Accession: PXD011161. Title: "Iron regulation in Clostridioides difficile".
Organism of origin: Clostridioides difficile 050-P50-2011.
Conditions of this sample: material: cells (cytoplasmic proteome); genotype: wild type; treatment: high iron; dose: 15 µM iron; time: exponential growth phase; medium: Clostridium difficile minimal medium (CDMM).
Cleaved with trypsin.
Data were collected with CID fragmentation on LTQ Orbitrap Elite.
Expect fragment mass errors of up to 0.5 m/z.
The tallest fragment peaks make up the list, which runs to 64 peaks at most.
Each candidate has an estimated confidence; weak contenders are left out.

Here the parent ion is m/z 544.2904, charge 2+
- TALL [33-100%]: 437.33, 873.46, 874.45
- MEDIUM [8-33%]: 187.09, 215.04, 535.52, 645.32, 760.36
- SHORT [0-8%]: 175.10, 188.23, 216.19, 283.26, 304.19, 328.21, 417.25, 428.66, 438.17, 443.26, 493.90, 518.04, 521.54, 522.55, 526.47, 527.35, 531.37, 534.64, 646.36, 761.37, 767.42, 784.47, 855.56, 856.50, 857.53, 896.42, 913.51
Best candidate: TILDNNLER, 99%
Mods: none | Error: -0.6 ppm | Intensity explained: 90% | Bond coverage: 8 of 8 | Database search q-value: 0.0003
Matched peaks:
y1 175.10
a2 187.09
b2 215.04
y2 304.19
b3 328.21
y3 417.25
y7++ 437.33
b4 443.26
y8++ 493.90
y4 531.37
parent-H2O++ 535.52
y5 645.32
y5 iso1 646.36
y6 760.36
y6 iso1 761.37
b7 784.47
y7 873.46
y7 iso1 874.45
b8 913.51